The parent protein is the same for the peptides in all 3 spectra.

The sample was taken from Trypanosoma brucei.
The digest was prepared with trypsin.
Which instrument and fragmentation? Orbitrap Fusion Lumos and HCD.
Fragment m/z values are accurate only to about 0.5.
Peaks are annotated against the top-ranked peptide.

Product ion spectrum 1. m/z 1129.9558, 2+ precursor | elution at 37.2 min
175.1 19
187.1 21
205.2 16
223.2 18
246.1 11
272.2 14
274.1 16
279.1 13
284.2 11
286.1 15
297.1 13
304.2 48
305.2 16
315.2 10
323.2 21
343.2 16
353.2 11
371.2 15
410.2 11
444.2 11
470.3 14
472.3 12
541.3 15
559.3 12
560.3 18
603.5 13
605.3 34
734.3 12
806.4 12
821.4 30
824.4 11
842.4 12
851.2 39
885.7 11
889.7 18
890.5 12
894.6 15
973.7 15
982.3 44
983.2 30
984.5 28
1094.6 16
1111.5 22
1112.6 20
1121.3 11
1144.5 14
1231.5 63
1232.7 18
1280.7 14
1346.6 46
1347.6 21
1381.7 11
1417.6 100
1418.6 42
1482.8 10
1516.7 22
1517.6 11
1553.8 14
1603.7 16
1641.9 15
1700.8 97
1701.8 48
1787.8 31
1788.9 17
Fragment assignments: 175.1 (y1 +R), 304.2 (y2 +E), 605.3 (y5 +GED), 734.3 (y6 +E), 821.4 (y7 +S), 984.5 (y8 +Y), 1144.5 (y9 +C(+57.02)), 1231.5 (y10 +S), 1346.6 (y11 +D), 1417.6 (y12 +A), 1516.7 (y13 +V), 1603.7 (y14 +S), 1700.8 (y15 +P), 851.2 (y15++), 1787.8 (y16 +S), 894.6 (y16++), 286.1 (b3 +DGL), 343.2 (b4 +G), 472.3 (b5 +E), 559.3 (b6 +S), 842.4 (b9 +PSV), 541.3 (b6-H2O), 824.4 (b9-H2O), 315.2 (a4), 444.2 (a5), 1121.3 (precursor-H2O++), 1232.7 (y10 iso1), 1347.6 (y11 iso1), 1418.6 (y12 iso1), 1517.6 (y13 iso1), 1701.8 (y15 iso1), 1788.9 (y16 iso1)
Proposed peptide: DGLGESPSVADSC(+57.02)YSEGEDER, probability 99%

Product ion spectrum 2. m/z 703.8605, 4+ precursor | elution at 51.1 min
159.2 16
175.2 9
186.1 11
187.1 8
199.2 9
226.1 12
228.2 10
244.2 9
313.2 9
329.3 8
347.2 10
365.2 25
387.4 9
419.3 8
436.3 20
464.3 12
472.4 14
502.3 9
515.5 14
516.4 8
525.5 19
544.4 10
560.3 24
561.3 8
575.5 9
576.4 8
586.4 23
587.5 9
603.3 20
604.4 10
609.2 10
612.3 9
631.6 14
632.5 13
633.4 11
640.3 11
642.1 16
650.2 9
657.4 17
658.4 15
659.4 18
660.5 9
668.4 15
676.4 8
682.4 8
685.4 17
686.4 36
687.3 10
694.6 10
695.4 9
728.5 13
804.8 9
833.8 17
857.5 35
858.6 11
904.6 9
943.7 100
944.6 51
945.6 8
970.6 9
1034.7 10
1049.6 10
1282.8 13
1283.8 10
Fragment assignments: 175.2 (y1 +R), 387.4 (y3 +LV), 515.5 (y4 +Q), 586.4 (y5 +A), 657.4 (y6 +A), 329.3 (y6++), 728.5 (y7 +A), 857.5 (y8 +E), 970.6 (y9 +I), 1282.8 (y12 +PNT), 642.1 (y12++), 833.8 (y23+++), 244.2 (b2 +EN), 560.3 (b6), 226.1 (b2-H2O), 561.3 (b6 iso1), 587.5 (y5 iso1), 858.6 (y8 iso1), 1283.8 (y12 iso1)
Proposed peptide: ENASTGHHDAIFLHPNTIEAAAQLVR, probability 99%

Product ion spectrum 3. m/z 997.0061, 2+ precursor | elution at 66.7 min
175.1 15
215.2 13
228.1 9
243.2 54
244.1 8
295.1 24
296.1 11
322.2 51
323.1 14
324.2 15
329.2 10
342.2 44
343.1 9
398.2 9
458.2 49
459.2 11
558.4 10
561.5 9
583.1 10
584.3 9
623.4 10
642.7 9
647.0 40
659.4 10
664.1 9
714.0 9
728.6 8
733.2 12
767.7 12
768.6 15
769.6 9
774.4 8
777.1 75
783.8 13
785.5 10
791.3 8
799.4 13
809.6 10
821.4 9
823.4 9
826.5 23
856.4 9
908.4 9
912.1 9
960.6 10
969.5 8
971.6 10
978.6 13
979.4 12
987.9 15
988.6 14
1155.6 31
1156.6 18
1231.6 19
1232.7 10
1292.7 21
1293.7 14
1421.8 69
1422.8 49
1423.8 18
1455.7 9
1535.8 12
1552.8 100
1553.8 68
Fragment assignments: 175.1 (y1 +R), 322.2 (y2 +F), 584.3 (y4 +FD), 768.6 (y6 +AL), 1155.6 (y10), 1292.7 (y11 +H), 647.0 (y11++), 1455.7 (y12 +Y), 728.6 (y12++), 1552.8 (y13 +P), 777.1 (y13++), 826.5 (y14++ +V), 243.2 (b2 +EL), 342.2 (b3 +V), 1535.8 (y13-NH3), 324.2 (b3-H2O), 215.2 (a2), 987.9 (precursor-H2O++), 769.6 (y6 iso1), 1156.6 (y10 iso1), 1293.7 (y11 iso1), 1553.8 (y13 iso1)
Proposed peptide: ELVVPYHC(+57.02)GGIALFDFR, probability 99%

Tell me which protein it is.
ATPase, putative (Tb10.6k15.2460, Q38AF7).

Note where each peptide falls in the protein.
ENASTGHHDAIFLHPNTIEAAAQLVR (286-311), ELVVPYHCGGIALFDFR (335-351), DGLGESPSVADSCYSEGEDER (419-439).

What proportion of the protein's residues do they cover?
They account for 64 of the protein's 492 residues (13%).